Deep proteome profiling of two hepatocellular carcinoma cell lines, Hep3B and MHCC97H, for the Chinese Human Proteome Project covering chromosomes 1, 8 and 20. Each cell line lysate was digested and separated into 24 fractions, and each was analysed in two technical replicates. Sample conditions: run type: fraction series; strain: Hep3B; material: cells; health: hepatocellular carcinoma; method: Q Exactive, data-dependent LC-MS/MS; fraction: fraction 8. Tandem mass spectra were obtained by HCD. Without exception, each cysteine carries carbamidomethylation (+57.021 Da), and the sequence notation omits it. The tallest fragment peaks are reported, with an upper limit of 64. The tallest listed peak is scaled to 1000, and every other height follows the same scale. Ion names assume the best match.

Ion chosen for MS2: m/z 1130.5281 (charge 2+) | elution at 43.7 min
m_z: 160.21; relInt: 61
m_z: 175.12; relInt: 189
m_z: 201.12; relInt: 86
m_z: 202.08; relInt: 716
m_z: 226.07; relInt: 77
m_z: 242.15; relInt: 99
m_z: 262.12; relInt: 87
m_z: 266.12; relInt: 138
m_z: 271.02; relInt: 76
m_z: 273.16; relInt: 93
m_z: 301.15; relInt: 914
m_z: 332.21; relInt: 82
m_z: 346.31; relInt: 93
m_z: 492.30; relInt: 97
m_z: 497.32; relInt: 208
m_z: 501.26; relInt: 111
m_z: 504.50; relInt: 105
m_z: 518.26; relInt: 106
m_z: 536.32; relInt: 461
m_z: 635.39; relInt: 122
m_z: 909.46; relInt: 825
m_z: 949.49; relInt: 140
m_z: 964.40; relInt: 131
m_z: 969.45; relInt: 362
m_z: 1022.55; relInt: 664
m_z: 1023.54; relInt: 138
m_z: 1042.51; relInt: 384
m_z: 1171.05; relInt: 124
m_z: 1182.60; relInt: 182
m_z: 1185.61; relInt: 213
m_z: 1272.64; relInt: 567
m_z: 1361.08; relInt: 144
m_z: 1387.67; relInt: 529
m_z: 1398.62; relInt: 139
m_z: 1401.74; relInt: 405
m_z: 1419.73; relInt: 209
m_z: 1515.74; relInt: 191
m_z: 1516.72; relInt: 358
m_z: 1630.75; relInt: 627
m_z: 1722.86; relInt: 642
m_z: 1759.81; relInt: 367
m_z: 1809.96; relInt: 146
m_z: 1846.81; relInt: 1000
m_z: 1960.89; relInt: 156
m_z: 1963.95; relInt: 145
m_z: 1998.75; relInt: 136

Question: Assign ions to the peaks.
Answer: 175.12 y1 | 536.32 y4 | 635.39 y5 | 909.46 y7 | 1022.55 y8 | 1185.61 y9 | 1272.64 y10 | 1387.67 y11 | 1515.74 y12 | 1630.75 y13 | 1759.81 y14 | 1846.81 y15 | 202.08 b2 | 301.15 b3 | 501.26 b5 | 273.16 a3 | 201.12 LS internal

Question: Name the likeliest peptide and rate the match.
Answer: SNVLSEDQDSYLCNVTLFR (confidence 99%)